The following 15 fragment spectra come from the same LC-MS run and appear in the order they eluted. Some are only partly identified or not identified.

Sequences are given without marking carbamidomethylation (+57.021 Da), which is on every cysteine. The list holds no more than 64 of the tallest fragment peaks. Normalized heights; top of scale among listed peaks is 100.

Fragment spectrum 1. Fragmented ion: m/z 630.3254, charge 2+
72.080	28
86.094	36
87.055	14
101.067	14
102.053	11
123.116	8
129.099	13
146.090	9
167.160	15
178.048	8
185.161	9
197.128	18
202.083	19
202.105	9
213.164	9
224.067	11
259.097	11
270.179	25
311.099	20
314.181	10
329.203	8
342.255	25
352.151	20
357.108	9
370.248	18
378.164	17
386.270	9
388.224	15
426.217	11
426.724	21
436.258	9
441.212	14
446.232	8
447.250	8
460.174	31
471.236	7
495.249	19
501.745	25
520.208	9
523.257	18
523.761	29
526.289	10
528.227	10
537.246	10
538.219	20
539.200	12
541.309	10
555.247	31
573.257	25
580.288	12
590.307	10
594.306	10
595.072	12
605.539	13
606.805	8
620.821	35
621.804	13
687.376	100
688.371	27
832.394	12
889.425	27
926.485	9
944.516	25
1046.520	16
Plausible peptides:
1) NSNGSIPTSNIR (90%)
Formula: C50H86N18O20
Calculated mass: 1258.6266 Da
Protein match: Succinate dehydrogenase [ubiquinone] flavoprotein subunit, mitochondrial (L484_026826, W9SD93)
Assignments: 687.376: y6+, 86.094: immonium L/I, 555.247: b6-H2O+, 460.174: b5+, 573.257: b6+, 944.516: y9+, 202.083: b2+, 87.055: a1+, 621.804: precursor-NH3++

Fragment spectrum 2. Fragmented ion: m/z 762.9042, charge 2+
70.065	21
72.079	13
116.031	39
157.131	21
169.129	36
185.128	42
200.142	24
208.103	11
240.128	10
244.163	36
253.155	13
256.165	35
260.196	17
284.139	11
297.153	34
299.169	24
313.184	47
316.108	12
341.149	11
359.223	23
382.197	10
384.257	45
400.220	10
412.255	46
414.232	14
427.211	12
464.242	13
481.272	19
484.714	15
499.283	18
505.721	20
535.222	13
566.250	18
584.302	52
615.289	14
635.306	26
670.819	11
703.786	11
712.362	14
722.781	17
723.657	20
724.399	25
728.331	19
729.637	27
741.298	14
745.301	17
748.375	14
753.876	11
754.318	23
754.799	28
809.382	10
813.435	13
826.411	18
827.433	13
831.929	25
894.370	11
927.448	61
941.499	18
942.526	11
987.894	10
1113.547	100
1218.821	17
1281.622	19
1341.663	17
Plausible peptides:
1) ALNLSRANDLFYK (35%)
2) GDLERPEGPSRVGR (10%)
3) anything else (55%)
More than one sequence is compatible with the scan.
Assignments (best match): 1113.547: y9+, 412.255: b4+, 384.257: a4+, 185.128: b2+, 299.169: b3+, 157.131: a2+, 481.272: b5-H2O+, 499.283: b5+, 427.211: y7-NH3++

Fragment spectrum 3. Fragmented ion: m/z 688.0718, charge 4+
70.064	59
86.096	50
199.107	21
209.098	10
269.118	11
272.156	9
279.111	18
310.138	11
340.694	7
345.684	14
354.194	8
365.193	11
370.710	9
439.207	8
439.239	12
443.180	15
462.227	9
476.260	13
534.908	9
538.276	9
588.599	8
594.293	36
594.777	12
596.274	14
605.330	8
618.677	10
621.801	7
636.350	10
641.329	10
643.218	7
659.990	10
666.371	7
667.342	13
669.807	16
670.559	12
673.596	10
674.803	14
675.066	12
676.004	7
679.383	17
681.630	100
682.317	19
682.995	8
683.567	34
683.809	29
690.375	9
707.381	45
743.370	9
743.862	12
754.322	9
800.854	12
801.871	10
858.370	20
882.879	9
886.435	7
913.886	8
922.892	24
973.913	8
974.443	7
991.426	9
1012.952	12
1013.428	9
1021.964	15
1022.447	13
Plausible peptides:
1) AHGTAVGLPTEDDM(ox)GNSEVGHNALGAGR (90%)
Formula: C111H177N37O43S
Calculated mass: 2748.2522 Da
Protein match: 2,3-bisphosphoglycerate-independent phosphoglycerate mutase (L484_022764, W9SCE4)
Assignments: 681.630: y20+++, 70.064: immonium P, 86.096: immonium L/I, 707.381: b8+, 594.293: b7+, 683.567: precursor-H2O++++, 683.809: precursor-NH3++++, 922.892: y18++, 199.107: internal-PT, 858.370: y17++, 679.383: a8+, 476.260: y10++, 800.854: y16++, 1012.952: y20-H2O++, 1013.428: y20-NH3++, 913.886: y18-H2O++, 354.194: b8++

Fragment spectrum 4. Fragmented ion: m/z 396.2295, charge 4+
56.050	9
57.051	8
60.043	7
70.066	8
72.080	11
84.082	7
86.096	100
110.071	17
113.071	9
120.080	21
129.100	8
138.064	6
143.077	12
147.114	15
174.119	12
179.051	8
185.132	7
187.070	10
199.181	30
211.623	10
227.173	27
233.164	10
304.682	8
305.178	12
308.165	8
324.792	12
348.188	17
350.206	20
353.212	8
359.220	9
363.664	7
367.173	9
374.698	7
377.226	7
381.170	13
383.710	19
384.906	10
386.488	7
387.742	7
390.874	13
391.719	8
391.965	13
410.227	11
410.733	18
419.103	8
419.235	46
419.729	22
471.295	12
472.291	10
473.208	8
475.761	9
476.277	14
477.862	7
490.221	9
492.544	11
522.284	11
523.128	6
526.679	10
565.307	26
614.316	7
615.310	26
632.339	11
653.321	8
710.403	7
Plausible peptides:
1) QKLDFLAASHPNLK (90%)
Formula: C72H116N20O20
Calculated mass: 1580.8675 Da
Protein match: NADH-cytochrome b5 reductase (L484_005844, W9QFK6)
Assignments: 86.096: immonium L/I, 419.235: y8++, 615.310: b5-NH3+, 120.080: b2-H2O++, 383.710: y7++, 110.071: immonium H, 147.114: y1+, 391.965: precursor-NH3++++, 471.295: y4+, 632.339: b5+, 410.227: y8-H2O++, 367.173: internal-AASH, 391.719: precursor-H2O++++, 70.066: immonium P, 304.682: y5++, 308.165: b5-NH3++, 84.082: immonium K-NH3

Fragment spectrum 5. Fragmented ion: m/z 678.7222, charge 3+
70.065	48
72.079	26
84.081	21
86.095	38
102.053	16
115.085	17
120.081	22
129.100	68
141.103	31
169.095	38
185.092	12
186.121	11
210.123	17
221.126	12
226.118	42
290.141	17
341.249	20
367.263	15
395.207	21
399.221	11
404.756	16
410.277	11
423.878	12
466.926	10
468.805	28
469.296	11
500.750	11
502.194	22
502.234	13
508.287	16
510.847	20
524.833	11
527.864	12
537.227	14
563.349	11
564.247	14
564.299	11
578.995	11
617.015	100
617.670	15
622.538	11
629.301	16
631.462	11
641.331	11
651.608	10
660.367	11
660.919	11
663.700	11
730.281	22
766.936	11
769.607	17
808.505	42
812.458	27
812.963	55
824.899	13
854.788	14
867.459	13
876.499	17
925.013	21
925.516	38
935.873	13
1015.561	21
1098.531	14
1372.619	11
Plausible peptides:
1) GKPQPSFEQVKPALPALAR (90%)
Formula: C93H152N26O25
Calculated mass: 2033.1422 Da
Assignments: 617.015: y17+++, 70.065: immonium P, 808.505: y8+, 925.516: y17++ isotope, 169.095: b2-NH3+, 86.095: immonium L/I, 468.805: y9++, 812.458: y15++, 72.079: immonium V, 120.081: immonium F, 925.013: y17++, 84.081: immonium K-NH3, 876.499: y16++, 404.756: y8++, 508.287: b5+, 186.121: b2+, 410.277: internal-KPAL

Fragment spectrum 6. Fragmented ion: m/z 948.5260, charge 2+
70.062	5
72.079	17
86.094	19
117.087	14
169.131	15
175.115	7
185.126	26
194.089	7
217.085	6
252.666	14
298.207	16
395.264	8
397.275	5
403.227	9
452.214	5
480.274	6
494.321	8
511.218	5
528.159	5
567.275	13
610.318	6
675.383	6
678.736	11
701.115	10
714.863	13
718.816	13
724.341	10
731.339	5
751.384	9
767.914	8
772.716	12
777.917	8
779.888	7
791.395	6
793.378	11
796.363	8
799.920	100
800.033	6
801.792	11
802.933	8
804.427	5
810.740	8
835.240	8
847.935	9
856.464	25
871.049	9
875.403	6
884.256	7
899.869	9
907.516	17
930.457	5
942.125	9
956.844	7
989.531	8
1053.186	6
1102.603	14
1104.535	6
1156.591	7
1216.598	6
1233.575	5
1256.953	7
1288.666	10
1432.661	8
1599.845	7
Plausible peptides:
1) AILPVNGEISVDSVVVER (90%)
Formula: C83H142N22O28
Calculated mass: 1895.0364 Da
Protein match: Protein TolB (L484_013388, W9R9L9)
Assignments: 799.920: y15++, 185.126: b2+, 856.464: y16++, 86.094: immonium L/I, 907.516: b9+, 72.079: immonium V, 298.207: b3+, 1102.603: y10+, 1288.666: y12+, 751.384: y14++, 847.935: y16-NH3++, 403.227: y3+, 989.531: y9+, 494.321: b5+, 395.264: b4+, 175.115: y1+, 610.318: internal-PVNGEI, 791.395: y15-NH3++, 70.062: immonium P

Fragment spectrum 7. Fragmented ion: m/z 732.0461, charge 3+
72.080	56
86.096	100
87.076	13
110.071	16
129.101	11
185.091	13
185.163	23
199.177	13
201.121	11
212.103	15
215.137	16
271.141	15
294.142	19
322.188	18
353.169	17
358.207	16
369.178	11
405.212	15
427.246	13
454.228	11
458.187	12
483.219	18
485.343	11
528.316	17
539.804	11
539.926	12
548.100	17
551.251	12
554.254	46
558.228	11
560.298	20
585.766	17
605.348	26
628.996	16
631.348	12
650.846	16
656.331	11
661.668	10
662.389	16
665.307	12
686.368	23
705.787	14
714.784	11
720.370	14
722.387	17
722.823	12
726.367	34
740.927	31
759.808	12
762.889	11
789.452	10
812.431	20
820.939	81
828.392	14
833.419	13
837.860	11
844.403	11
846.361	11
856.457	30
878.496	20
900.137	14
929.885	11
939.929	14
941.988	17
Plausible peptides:
1) (pyro)-QTVGNACGTIGLLHAVGNITSK (90%)
Formula: C93H156N28O31S
Calculated mass: 2193.1212 Da
Protein match: ubiquitinyl hydrolase 1 (L484_024018, W9RXQ9)
Assignments: 86.096: immonium L/I, 820.939: y16++, 72.080: immonium V, 554.254: b6+, 726.367: precursor-NH3+++, 740.927: y15++, 856.457: y17++, 605.348: y12++, 812.431: y16-NH3++, 294.142: b3-H2O+, 483.219: b5+, 322.188: internal-LHA, 941.988: y19++, 215.137: internal-TI, 110.071: immonium H, 271.141: internal-VGN, 185.091: a2+, 201.121: internal-TV, 129.101: y1-H2O+, 369.178: b4+

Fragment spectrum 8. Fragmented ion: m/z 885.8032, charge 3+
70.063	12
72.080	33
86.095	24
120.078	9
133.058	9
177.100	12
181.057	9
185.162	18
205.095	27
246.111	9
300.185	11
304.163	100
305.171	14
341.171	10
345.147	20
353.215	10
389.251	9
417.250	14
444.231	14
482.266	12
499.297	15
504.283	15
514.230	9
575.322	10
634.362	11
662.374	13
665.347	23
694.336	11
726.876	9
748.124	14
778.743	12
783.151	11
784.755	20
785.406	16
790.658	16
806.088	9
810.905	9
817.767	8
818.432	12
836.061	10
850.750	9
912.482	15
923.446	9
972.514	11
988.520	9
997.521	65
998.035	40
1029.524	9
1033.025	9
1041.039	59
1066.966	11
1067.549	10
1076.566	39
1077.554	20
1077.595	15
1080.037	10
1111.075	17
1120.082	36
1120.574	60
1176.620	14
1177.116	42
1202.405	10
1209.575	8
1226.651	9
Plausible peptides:
1) GFVISASPNGVLSTYLHTSPQPGLGR (90%)
Formula: C119H187N33O36
Calculated mass: 2654.3816 Da
Protein match: Elongation factor Ts, mitochondrial (EFTS, W9S906)
Assignments: 304.163: b3+, 997.521: y19++, 1120.574: y22++ isotope, 1041.039: y20++, 1076.566: y21++, 1120.082: y22++, 72.080: immonium V, 205.095: b2+, 86.095: immonium L/I, 1111.075: y22-H2O++, 499.297: y5+, 504.283: b5+, 912.482: y9+, 1176.620: y23++, 417.250: b4+, 482.266: y5-NH3+, 70.063: immonium P, 177.100: a2+, 575.322: b6+, 1067.549: y21-H2O++, 1029.524: b11+, 120.078: immonium F, 389.251: a4+, 988.520: y19-H2O++, 817.767: y24+++

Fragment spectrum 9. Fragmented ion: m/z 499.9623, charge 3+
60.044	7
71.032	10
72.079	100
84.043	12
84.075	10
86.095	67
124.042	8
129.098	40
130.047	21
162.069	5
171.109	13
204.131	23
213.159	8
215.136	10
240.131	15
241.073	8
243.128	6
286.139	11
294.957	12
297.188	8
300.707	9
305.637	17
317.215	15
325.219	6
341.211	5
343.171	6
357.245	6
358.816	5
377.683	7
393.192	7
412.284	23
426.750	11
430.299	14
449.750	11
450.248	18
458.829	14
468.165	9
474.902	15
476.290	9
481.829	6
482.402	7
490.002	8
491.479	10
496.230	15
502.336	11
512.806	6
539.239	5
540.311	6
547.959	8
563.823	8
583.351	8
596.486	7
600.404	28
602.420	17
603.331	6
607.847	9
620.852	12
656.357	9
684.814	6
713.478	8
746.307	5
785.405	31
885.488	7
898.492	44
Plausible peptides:
1) KLGIDEELVALLGK (90%)
Formula: C68H120N16O21
Calculated mass: 1496.8814 Da
Protein match: 1-(5-phosphoribosyl)-5-[(5-phosphoribosylamino)methylideneamino] imidazole-4-carboxamide isomerase HISN3, chloroplastic (L484_015384, W9RG35)
Assignments: 72.079: immonium V, 86.095: immonium L/I, 898.492: b8+, 785.405: b7+, 600.404: y6+, 412.284: b4+, 204.131: y2+, 317.215: y3+, 430.299: y4+, 84.043: immonium E-H2O, 449.750: b8++, 286.139: internal-GID, 656.357: b6+, 300.707: y6++, 713.478: y7+, 213.159: internal-LV, 357.245: y7++

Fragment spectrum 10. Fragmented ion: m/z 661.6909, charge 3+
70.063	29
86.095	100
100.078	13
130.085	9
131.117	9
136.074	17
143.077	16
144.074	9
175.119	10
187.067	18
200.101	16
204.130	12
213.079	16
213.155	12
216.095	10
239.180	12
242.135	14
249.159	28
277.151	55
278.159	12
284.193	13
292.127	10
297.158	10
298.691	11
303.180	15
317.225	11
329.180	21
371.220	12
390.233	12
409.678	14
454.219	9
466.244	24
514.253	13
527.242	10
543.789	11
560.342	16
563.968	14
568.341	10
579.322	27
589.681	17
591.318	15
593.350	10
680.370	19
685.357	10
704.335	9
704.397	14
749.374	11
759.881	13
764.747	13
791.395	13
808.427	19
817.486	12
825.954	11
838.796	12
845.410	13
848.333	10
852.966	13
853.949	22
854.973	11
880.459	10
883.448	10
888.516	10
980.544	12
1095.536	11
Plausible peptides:
1) LYLGLSGLATDAQTLYQR (99%)
Formula: C89H143N23O28
Calculated mass: 1982.0473 Da
Protein match: Proteasome subunit beta type-3-A (L484_013374, W9QYY7)
Assignments: 86.095: immonium L/I, 277.151: b2+, 249.159: a2+, 579.322: y4+, 466.244: y3+, 853.949: y16++, 329.180: internal-SGLA, 808.427: y6+, 680.370: y5+, 136.074: immonium Y, 560.342: b5+, 200.101: internal-AQ, 303.180: y2+, 704.397: b7+, 791.395: y6-NH3+, 390.233: b3+, 817.486: b8+, 1095.536: y9+, 888.516: b9+, 175.119: y1+, 292.127: internal-YQ

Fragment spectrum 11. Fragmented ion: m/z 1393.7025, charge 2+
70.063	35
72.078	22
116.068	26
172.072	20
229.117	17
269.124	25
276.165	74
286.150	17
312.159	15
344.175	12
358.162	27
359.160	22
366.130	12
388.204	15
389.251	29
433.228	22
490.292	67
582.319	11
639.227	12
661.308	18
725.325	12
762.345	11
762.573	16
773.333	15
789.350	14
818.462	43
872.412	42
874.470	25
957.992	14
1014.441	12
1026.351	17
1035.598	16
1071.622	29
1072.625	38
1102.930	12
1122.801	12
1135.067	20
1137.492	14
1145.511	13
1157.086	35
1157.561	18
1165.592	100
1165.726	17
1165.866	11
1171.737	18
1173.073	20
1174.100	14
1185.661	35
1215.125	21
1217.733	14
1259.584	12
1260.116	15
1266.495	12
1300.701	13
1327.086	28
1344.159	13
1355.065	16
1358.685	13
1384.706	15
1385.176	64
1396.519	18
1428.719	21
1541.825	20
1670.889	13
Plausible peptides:
1) VEEVPNGFPFEIQDNPGVQTVTLTR (99%)
Formula: C124H192N32O41
Calculated mass: 2785.3923 Da
Protein match: Mitochondrial glycoprotein (L484_009891, W9S1Z5)
Assignments: 1165.592: y21++, 276.165: y2+, 490.292: y4+, 1385.176: precursor-NH3++, 818.462: y7+, 872.412: b8+, 1072.625: y10+ isotope, 70.063: immonium P, 1157.086: y21-NH3++, 1185.661: y11+, 389.251: y3+, 1071.622: y10+, 358.162: b3+, 269.124: internal-PNG, 72.078: immonium V, 1428.719: y13+, 1215.125: y22++, 172.072: internal-NG, 1541.825: y14+, 229.117: b2+, 1384.706: precursor-H2O++, 957.992: y17++, 1358.685: b12+, 1344.159: y24++, 1300.701: y12+, 1670.889: y15+

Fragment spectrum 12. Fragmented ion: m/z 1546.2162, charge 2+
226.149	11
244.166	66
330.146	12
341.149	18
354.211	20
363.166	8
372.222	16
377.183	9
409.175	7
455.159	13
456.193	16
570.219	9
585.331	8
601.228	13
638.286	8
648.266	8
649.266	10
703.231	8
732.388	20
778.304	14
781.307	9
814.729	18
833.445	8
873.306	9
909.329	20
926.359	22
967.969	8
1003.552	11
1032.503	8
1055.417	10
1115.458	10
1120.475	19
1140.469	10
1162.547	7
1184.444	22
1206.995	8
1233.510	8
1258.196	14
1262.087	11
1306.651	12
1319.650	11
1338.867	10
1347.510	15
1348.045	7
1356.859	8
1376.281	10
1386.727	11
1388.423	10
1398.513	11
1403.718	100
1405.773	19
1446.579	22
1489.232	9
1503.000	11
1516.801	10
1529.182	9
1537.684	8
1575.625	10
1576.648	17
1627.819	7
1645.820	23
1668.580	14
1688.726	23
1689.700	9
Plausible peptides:
1) SGYFNPEMEEYVEIPSDTGITFNVQPK (99%)
Formula: C139H203N31O47S
Calculated mass: 3090.4168 Da
Protein match: 2,3-bisphosphoglycerate-independent phosphoglycerate mutase (L484_022764, W9SCE4)
Assignments: 1403.718: y13+, 244.166: y2+, 1688.726: b14+, 1645.820: y15+, 1184.444: b10+, 926.359: b8+, 1446.579: b12+, 909.329: b8-NH3+, 732.388: y6+, 354.211: y3-H2O+, 372.222: y3+, 1347.510: b11+, 778.304: b7-NH3+, 1306.651: y12+, 1262.087: y22++, 1003.552: y9+, 1055.417: b9+, 649.266: b6-NH3+, 1516.801: y14+, 1575.625: b13+, 585.331: y5+, 648.266: b6-H2O+, 833.445: y7+, 1537.684: precursor-NH3++, 363.166: internal-TFN, 1627.819: y15-H2O+

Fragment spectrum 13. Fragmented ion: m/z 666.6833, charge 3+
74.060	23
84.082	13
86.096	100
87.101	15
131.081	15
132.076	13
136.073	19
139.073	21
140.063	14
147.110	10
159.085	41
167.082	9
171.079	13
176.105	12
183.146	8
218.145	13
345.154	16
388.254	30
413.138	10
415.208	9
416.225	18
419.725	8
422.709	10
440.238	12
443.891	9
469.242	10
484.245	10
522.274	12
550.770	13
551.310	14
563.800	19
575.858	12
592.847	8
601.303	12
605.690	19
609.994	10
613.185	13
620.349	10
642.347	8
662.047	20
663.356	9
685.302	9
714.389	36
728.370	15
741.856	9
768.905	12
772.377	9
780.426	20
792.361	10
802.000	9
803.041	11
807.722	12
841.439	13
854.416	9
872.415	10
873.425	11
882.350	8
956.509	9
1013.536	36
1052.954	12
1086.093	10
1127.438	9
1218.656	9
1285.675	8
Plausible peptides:
1) SAWVQAGATIGELYYGIAK (90%)
Formula: C93H140N22O27
Calculated mass: 1997.0258 Da
Protein match: DA protein (A0A6C0TJ96)
Assignments: 86.096: immonium L/I, 1013.536: y9+, 714.389: y6+, 388.254: y4+, 74.060: y1++, 563.800: y10++, 136.073: immonium Y, 345.154: b3+, 131.081: a2+, 87.101: immonium L/I isotope, 551.310: y5+, 218.145: y2+, 84.082: immonium K-NH3, 768.905: y15-H2O++, 873.425: b9+ isotope, 872.415: b9+, 147.110: y1+, 956.509: y8+, 854.416: b9-H2O+

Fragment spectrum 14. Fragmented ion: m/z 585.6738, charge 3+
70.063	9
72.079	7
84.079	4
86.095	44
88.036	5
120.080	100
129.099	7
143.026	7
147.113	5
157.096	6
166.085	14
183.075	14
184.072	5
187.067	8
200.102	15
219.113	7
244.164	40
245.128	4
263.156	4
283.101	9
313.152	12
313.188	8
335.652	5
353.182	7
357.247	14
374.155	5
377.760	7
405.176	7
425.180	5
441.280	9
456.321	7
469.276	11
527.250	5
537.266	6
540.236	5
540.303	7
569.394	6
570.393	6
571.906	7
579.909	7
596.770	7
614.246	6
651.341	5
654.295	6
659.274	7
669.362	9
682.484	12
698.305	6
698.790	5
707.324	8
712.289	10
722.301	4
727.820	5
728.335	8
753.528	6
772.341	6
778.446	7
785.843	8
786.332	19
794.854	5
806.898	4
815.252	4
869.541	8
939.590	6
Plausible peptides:
1) AQLGVEAFADALLVIPK (99%)
Formula: C82H135N19O23
Calculated mass: 1753.9978 Da
Protein match: T-complex protein 1 subunit zeta (L484_008659, W9SBA0)
Assignments: 120.080: immonium F, 86.095: immonium L/I, 244.164: y2+, 200.102: b2+, 183.075: b2-NH3+, 357.247: y3+, 682.484: y6+, 469.276: b5+, 669.362: b7+, 70.063: immonium P, 441.280: a5+, 313.188: b3+, 405.176: internal-AFAD, 72.079: immonium V, 353.182: b4-NH3+, 778.446: y15++, 219.113: internal-AF, 456.321: y4+, 939.590: y9+, 569.394: y5+, 157.096: internal-GV, 753.528: y7+, 147.113: y1+, 651.341: b7-H2O+, 84.079: immonium K-NH3

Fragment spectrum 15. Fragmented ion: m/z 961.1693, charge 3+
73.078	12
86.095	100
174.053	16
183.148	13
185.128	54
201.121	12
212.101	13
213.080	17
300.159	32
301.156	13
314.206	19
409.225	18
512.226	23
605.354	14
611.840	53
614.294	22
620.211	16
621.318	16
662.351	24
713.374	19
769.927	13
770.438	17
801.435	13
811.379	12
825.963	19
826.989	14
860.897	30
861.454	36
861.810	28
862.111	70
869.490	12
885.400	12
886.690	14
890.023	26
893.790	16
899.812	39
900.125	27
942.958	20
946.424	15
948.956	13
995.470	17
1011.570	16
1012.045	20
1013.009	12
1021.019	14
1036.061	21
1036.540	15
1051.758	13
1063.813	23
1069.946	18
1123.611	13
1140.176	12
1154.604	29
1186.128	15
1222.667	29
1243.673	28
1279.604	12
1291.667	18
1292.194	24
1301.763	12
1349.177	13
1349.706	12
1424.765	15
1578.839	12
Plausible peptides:
1) IADPDGLEWFSIITTPNPIFTHLAGR (90%)
Formula: C134H201N33O38
Calculated mass: 2880.4810 Da
Protein match: 11S seed storage protein (L484_010853, W9SME0)
Assignments: 86.095: immonium L/I, 185.128: b2+, 611.840: y11++, 861.454: y23+++, 300.159: b3+, 1222.667: y11+, 662.351: y12++, 512.226: b5+, 1036.061: y18++, 314.206: internal-SII, 825.963: y15++, 1291.667: y23++, 1011.570: y9+, 1424.765: y13+, 801.435: y7+, 1349.177: y24++, 869.490: y16++, 811.379: b8+

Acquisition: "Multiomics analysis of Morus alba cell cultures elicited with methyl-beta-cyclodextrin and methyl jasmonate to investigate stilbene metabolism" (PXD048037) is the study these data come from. The sample material stems from Morus alba. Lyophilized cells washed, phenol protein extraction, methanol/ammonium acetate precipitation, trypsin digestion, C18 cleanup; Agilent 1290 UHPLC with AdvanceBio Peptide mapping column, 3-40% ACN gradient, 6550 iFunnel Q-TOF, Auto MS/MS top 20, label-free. Conditions of this sample: material: suspension culture cells; extract: total protein, phenol extraction, tryptic digest. Cleaved with trypsin. Peptides were fragmented with CID and the spectra were recorded on 6550 iFunnel Q-TOF LC/MS.